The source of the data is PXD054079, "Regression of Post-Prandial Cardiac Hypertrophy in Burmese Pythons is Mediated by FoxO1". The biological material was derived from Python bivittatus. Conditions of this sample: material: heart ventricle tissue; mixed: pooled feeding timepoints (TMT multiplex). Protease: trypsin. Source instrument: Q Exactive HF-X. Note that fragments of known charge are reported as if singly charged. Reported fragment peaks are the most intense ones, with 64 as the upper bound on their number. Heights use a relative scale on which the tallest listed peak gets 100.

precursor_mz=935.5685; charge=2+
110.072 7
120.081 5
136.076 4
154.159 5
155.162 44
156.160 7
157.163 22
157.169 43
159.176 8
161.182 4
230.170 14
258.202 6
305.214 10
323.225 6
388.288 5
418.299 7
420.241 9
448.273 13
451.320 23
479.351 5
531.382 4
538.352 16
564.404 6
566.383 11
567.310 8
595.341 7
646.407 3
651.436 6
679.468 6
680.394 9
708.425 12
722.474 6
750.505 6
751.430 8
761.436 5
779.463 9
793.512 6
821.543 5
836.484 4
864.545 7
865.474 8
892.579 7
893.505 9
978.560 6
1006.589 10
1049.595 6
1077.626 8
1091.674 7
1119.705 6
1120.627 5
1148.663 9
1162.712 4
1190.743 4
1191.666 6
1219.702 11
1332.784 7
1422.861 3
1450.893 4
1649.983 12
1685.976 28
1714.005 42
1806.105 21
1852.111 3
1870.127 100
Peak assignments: y1 +K[+304.2071] = 451.320; y2 +S = 538.352; y5 +VIN = 864.545; y8 +NAL = 1162.712; b3 +[+304.2071]-FLE[+14.0157] = 708.425; b5 +NA = 893.505; b6 +L = 1006.589; b9 +VIN = 1332.784; prec = 1870.127; Imm-F = 120.081; intact tag = 305.214
Leading candidate: [+304.2071]-FLE[+14.0157]NALVINSK[+304.2071] [0.15] / [+304.2071]-FLE[+14.0157]NALVNISK[+304.2071] [0.15]
The peaks leave doubt about the order of one residue pair.